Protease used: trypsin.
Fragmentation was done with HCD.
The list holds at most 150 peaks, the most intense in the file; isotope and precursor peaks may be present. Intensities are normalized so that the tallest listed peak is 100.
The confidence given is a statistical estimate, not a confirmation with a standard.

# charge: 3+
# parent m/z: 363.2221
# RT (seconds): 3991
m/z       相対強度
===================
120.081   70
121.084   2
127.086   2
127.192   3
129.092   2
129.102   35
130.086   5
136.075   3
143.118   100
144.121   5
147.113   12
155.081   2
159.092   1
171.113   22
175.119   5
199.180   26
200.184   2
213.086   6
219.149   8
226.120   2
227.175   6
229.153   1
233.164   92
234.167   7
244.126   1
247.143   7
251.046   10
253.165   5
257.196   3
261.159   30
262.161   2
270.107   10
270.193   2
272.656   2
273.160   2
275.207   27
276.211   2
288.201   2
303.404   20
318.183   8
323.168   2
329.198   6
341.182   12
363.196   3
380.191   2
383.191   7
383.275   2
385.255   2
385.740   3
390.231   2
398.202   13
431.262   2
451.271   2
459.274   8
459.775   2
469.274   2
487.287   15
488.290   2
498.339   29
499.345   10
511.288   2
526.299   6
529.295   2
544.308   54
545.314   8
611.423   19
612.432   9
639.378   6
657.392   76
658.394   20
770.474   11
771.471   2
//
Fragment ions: 147.113 y1 +K, 275.207 y2 +K, 390.231 y3 +D, 487.287 y4 +P, 544.308 y5 +G, 272.656 y5(2+), 657.392 y6 +I, 329.198 y6(2+), 770.474 y7 +I, 385.740 y7(2+), 459.274 y8(2+) +F, 171.113 b2 +AV, 318.183 b3 +F, 431.262 b4 +I, 129.102 y1-18, 130.086 y1-17, 257.196 y2-18, 469.274 y4-18, 526.299 y5-18, 639.378 y6-18, 143.118 a2, 127.086 internal-GP-28, 155.081 internal-GP, 199.180 internal-II-28, 213.086 internal-PD, 219.149 internal-VF-28, 227.175 internal-II, 233.164 internal-FI-28, 247.143 internal-VF, 261.159 internal-FI, 270.107 internal-GPD, 341.182 internal-PDK, 383.191 internal-IGPD, 398.202 internal-GPDK, 120.081 imm(F), 121.084 imm(F) isotope, 144.121 a2 isotope, 200.184 internal-II-28 isotope, 234.167 internal-FI-28 isotope, 262.161 internal-FI isotope, 276.211 y2 isotope, 459.775 y8(2+) isotope, 488.290 y4 isotope, 545.314 y5 isotope, 658.394 y6 isotope, 771.471 y7 isotope
Possible sequences:
  AVFIIGPDKK, 99%
PTMs: none
Chemical formula: C52H86N12O13
Calculated mass: 1086.6437 Da
Matched intensity: 84%
Backbone bonds with an ion: 8 of 9
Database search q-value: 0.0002
Residues whose order the peaks leave open: A1-V2